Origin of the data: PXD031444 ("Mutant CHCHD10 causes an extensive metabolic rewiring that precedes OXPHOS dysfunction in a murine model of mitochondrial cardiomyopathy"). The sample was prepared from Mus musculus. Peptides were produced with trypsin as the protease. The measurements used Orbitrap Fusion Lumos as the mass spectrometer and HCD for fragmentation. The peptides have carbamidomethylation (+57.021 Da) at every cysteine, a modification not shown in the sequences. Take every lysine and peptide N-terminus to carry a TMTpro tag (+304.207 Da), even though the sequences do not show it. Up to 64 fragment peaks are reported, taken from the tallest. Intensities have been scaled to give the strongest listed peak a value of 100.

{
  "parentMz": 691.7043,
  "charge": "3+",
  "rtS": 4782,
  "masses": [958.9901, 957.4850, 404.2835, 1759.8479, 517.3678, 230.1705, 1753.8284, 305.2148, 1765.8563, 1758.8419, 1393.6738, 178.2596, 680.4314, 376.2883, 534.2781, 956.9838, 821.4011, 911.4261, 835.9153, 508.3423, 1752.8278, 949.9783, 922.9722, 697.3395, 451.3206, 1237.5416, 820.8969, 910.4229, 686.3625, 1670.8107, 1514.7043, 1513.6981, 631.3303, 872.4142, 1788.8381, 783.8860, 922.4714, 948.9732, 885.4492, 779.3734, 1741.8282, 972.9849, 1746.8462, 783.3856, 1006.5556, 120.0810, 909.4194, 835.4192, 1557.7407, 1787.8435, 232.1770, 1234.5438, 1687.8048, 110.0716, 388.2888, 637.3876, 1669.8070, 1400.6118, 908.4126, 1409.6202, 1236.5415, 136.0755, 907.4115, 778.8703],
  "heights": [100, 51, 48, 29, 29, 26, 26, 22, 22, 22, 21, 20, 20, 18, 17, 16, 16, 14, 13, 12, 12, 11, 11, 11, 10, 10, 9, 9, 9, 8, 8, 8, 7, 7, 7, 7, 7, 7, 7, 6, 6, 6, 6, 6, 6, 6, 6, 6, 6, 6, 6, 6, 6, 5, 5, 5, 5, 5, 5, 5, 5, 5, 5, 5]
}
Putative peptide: unknown
Observed mass: 2072.091 Da